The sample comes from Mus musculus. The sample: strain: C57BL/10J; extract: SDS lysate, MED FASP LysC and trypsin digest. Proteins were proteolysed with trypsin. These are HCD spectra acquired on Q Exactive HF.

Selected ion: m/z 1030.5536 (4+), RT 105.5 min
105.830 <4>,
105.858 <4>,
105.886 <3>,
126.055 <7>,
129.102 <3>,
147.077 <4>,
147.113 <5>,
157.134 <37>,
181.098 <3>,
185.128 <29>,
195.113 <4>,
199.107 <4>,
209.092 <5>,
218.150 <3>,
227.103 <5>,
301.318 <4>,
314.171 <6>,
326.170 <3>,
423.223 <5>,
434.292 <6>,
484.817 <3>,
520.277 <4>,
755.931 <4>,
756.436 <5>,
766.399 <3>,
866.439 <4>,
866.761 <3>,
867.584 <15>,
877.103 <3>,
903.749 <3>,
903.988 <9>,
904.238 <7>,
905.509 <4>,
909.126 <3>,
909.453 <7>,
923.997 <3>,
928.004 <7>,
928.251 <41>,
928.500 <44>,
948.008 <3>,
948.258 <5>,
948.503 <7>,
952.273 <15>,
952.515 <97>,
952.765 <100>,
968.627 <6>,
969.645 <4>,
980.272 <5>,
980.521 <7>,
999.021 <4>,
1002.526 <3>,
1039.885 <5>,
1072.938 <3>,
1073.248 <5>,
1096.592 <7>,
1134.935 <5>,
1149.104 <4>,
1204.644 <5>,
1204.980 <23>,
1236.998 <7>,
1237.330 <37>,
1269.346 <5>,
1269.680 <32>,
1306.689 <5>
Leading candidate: AIEPPPLDAVIEAEHTLRELDALDANDELTPLGRILAK
Estimated probability: 90%
Chemical formula: C182H300N48O60 | Share of listed intensity explained: 20% | Backbone bonds with an ion: 10 of 37 | From protein: ATP-dependent RNA helicase A (Dhx9, E9QNN1) | Taxon: Mus musculus | Measured neutral mass: 4118.185 Da | Order not fixed by the main ion series: A1-I2, P6-D21, A22-D24, A25-L29, P31-L36
Fragment ions: {"129.102": "y1-H2O", "147.113": "y1", "157.134": "a2", "185.128": "b2", "218.150": "y2", "314.171": "b3", "434.292": "y8²⁺", "484.817": "y9²⁺", "755.931": "y14²⁺", "756.436": "y14²⁺ iso1", "867.584": "y8", "905.509": "y17²⁺", "968.627": "y9", "1204.644": "y33³⁺", "1236.998": "y34³⁺", "1269.346": "y35³⁺"}